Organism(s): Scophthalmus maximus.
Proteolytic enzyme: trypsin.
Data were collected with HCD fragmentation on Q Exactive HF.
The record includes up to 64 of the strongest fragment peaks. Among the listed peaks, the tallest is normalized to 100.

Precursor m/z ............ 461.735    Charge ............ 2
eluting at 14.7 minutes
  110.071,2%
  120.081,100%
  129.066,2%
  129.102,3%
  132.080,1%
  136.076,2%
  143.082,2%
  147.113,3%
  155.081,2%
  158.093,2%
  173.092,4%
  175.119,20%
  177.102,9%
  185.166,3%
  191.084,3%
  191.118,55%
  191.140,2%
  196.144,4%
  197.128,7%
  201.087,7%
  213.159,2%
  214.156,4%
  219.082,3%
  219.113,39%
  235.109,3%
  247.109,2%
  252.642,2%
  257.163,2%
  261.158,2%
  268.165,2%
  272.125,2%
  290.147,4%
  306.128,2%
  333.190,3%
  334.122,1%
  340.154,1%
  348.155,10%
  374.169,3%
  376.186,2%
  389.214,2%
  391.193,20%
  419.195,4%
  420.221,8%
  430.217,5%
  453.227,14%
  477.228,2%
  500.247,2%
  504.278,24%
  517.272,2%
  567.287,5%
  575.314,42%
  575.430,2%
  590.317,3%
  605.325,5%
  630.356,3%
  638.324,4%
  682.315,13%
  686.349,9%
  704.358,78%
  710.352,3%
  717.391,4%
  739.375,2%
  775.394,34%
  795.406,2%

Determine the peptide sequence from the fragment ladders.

For precursor m/z 461.735 and charge 2+: neutral mass 921.455 Da.

y ions: C-terminus first, starting mass water plus a proton (19.018):
y1 175.119: +156.101 = R
y2 290.147: +115.028 = D
y3 391.193: +101.046 = T
y4 504.278: +113.085 = L/I
y5 575.314: +71.036 = A
y6 704.358: +129.044 = E
y7 775.394: +71.036 = A
Gap between the last y ion and the whole peptide (MH+): 147.07 = F

In the b series, reading runs from the N-terminus and begins at a proton (1.007):
b2 219.113: +218.106 = possibly A + F
b3 348.155: +129.042 = E
b4 419.195: +71.040 = A

Result: FAEAITDR, 921.456 Da (calculated). Note that the steps do not separate L from I.

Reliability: almost certain, 99%
Annotated peaks:
120.081  imm. F
158.093  y1-NH3
173.092  internal AE-CO
175.119  y1
191.118  a2
201.087  internal AE
219.113  b2
252.642  y4++
272.125  internal AEA
290.147  y2
348.155  b3
374.169  y3-NH3
391.193  y3
419.195  b4
504.278  y4
575.314  y5
686.349  y6-H2O
704.358  y6
775.394  y7